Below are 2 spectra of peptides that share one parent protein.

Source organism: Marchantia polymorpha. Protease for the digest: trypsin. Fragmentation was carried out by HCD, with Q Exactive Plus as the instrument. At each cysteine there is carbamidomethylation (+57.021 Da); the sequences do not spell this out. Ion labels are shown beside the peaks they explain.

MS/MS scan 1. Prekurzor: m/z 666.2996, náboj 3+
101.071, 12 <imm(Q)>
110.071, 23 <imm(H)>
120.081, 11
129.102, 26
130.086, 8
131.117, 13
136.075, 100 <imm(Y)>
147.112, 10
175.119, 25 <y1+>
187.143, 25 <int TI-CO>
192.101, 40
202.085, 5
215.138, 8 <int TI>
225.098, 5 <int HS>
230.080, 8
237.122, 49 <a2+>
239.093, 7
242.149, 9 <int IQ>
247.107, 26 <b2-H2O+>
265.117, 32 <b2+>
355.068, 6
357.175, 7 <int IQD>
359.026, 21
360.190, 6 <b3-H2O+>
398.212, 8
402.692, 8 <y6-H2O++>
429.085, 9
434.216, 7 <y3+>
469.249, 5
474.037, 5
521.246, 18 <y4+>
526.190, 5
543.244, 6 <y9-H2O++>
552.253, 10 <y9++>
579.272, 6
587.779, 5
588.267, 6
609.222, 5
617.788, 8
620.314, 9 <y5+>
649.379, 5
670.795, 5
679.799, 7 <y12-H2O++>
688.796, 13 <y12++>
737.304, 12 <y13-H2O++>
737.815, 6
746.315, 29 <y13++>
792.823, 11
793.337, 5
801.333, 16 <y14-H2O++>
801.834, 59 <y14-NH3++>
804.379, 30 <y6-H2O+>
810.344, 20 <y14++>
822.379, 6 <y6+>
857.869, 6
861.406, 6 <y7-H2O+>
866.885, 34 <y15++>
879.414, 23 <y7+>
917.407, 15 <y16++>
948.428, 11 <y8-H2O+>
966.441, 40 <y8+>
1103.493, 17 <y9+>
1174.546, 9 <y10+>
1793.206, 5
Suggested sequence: YTIQDSDAHSGW[Oxidation]VSCVR (strong)

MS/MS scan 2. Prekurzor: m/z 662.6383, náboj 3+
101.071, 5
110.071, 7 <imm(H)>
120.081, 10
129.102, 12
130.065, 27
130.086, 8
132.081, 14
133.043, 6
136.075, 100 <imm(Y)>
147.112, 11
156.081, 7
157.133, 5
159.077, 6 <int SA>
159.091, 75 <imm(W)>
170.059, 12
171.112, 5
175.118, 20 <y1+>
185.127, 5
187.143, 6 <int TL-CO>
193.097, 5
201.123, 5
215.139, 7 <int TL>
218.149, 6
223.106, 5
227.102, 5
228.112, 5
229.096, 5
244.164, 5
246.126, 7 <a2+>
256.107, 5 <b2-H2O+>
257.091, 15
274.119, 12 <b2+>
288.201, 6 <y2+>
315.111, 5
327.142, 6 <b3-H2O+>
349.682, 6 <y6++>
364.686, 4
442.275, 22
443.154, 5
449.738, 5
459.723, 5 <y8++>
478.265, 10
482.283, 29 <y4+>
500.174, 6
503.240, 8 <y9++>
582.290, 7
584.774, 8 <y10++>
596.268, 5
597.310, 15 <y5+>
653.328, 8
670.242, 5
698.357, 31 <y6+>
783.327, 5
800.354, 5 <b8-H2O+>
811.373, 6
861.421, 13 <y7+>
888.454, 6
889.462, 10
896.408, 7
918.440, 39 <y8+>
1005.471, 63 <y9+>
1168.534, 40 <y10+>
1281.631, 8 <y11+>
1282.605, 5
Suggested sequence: WSADGSTLYSGYTDGHIR (very strong)

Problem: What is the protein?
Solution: Uncharacterized protein (AXG93_3096s1080, A0A176W725).

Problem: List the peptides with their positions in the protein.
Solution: YTIQDSDAHSGWVSCVR (140-156), WSADGSTLYSGYTDGHIR (292-309).

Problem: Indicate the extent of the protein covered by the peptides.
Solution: A total of 35 of 316 residues (11%).